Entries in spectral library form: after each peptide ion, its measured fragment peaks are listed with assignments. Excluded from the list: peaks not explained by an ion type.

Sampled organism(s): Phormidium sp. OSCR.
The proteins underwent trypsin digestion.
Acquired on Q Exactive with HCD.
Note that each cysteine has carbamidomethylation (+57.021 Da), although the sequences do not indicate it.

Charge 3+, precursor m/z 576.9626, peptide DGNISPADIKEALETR
141.1019 10 = internal-PA-CO
145.0609 21 = a2
157.0968 13 = internal-SP-CO
169.0964 11 = internal-PA
172.0715 10 = internal-GN
173.0555 31 = b2
173.1283 73 = internal-IS-CO
175.1192 30 = y1
185.0924 13 = internal-SP
200.1394 24 = internal-NI-CO
201.1233 71 = internal-IS
228.1344 12 = internal-NI
256.1294 11 = internal-SPA
259.1026 9 = a3
269.0871 29 = b3-H2O
276.1664 58 = y2
284.1232 44 = internal-PAD
287.0984 82 = b3
369.2126 19 = internal-ISPA
371.1562 33 = internal-SPAD
372.1878 12 = internal-GNIS
397.2090 15 = internal-PADI
415.2184 10 = internal-ALET
423.7363 12 = y7²⁺
470.1856 17 = b5-NH3
518.2928 15 = y4
573.3114 14 = y10²⁺
589.3293 62 = y5
621.8375 100 = y11²⁺
656.3462 11 = y12-H2O²⁺
665.3550 90 = y12²⁺
718.3731 67 = y6
846.4683 57 = y7
959.5527 28 = y8
1074.5747 16 = y9
1145.6089 11 = y10
Reliability: 99%

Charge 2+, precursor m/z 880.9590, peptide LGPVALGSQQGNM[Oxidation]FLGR
175.1188 37 = y1
232.1399 35 = y2
268.1653 40 = b3
325.1862 24 = internal-GPVA
410.2761 38 = a5
438.2710 52 = b5
523.3593 17 = a6
551.3550 22 = b6
810.3899 26 = y7
871.9550 34 = parent-H2O²⁺
938.4485 22 = y8
1146.5643 51 = y11-CH4SO
1153.5386 44 = y10
1210.5620 100 = y11
1259.6489 30 = y12-CH4SO
1323.6475 54 = y12
1330.6860 22 = y13-CH4SO
1394.6857 37 = y13
Reliability: 99%

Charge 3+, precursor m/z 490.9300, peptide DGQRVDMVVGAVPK
104.0532 12 = M immonium
129.0660 6 = internal-GA
129.1023 39 = y1-H2O
130.0863 7 = y1-NH3
147.1129 16 = y1
157.0967 4 = internal-VG
226.1545 15 = y2-H2O
228.1344 14 = internal-VGA
244.1653 100 = y2
301.1176 8 = b3
327.2032 8 = internal-VVGA
457.2143 5 = b4
471.2923 43 = y5
556.2822 7 = b5
570.3604 32 = y6
669.4285 7 = y7
671.3082 43 = b6
802.3506 56 = b7
901.4183 28 = b8
Reliability: 99%

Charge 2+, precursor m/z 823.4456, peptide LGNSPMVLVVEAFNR
120.0808 29 = F immonium
143.1178 55 = a2
157.0968 9 = internal-SP-CO
167.0812 8 = internal-SP-H2O
171.1127 29 = b2
175.1187 20 = y1
185.0917 11 = internal-SP
201.1054 10 = internal-PM-CO
202.0822 14 = internal-NS
229.0992 17 = internal-PM
259.1038 10 = internal-GNS
285.1556 22 = b3
328.1688 21 = internal-PMV
354.1768 12 = b4-H2O
372.1877 21 = b4
436.2301 10 = y3
441.2524 14 = internal-PMVL
507.2669 24 = y4
636.3099 29 = y5
681.3412 9 = b7-H2O
682.3229 12 = b7-NH3
735.3769 52 = y6
834.4465 61 = y7
947.5308 76 = y8
1046.5999 28 = y9
1177.6342 19 = y10
1274.6910 100 = y11
1361.7222 11 = y12
Reliability: 90%

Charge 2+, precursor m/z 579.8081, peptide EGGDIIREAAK
84.0450 55 = E-H2O immonium
84.0813 76 = K-NH3 immonium
86.0970 82 = L/I immonium
102.0551 52 = a1
129.1024 100 = y1-H2O
130.0862 57 = y1-NH3
147.1128 91 = y1
159.0770 18 = a2
169.0606 18 = b2-H2O
187.0707 10 = b2
200.1386 9 = y2-H2O
201.1228 11 = y2-NH3
218.1497 31 = y2
341.1097 18 = b4-H2O
400.7520 10 = y7²⁺
515.2869 11 = y10²⁺
570.8068 69 = parent-H2O²⁺
574.3320 18 = y5
687.4127 29 = y6
800.4932 20 = y7
852.4209 9 = b8-H2O
923.4467 9 = b9-H2O
994.4977 11 = b10-H2O
1012.5081 24 = b10
Reliability: 99%

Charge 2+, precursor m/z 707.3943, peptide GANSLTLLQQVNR
101.0711 23 = a2
129.0654 7 = b2
173.1281 8 = internal-SL-CO
175.1186 30 = y1
186.0871 8 = internal-AN
201.1233 15 = internal-SL
202.0822 12 = internal-NS
228.1339 14 = internal-QV
242.1493 7 = internal-LQ
243.1086 11 = b3
289.1610 22 = y2
312.1276 15 = b4-H2O
330.1400 15 = b4
388.2290 13 = y3
415.2285 8 = a5
425.2121 8 = b5-H2O
426.1952 10 = b5-NH3
443.2247 8 = b5
499.2566 7 = y4-NH3
516.2875 26 = y4
526.2623 9 = b6-H2O
627.3210 7 = y5-NH3
644.3456 48 = y5
757.4290 61 = y6
870.5149 42 = y7
971.5605 100 = y8
1084.6412 20 = y9
1171.6658 9 = y10
Reliability: 99%